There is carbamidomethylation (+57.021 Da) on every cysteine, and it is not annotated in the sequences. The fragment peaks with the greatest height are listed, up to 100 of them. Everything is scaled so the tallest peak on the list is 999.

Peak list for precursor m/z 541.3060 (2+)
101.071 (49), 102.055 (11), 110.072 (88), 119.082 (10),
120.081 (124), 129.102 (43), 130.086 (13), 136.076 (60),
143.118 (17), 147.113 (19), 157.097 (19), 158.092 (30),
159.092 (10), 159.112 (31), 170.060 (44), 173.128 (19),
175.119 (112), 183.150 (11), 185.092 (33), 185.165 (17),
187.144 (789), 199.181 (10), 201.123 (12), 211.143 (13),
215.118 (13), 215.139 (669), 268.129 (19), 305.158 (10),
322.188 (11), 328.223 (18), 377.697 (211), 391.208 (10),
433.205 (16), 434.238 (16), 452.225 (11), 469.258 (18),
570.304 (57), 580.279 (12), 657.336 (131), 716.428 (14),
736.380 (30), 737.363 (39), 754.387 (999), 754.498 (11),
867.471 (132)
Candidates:
  TLIPSTFFR	very high, 99%
PTMs: none; Formula: C52H80N12O13; Error: +0.6 ppm; Intensity explained: 87%; Bonds covered: 7 of 8; Species: Homo sapiens; Precursor neutral mass: 1080.597 Da
Labelled peaks: 754.387: y6, 187.144: a2, 215.139: b2, 377.697: y6^2, 867.471: y7, 657.336: y5, 120.081: immonium F, 175.119: y1, 570.304: y4, 737.363: y6-17, 185.092: PS internal, 158.092: y1-17, 736.380: y6-18, 157.097: PS-28 internal, 469.258: y3, 328.223: b3, 433.205: PSTF internal, 434.238: y7^2, 211.143: IP internal, 580.279: PSTFF internal, 183.150: IP-28 internal, 322.188: y2, 452.225: y3-17, 305.158: y2-17

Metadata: The specimen is from Homo sapiens. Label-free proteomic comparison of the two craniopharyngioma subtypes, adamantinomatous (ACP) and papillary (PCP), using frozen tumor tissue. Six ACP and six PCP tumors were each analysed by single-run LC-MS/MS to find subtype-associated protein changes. Sample conditions: material: tumor tissue; clinical group: adamantinomatous craniopharyngioma. The protease used was trypsin. Fragmentation: HCD; instrument: Q Exactive Plus.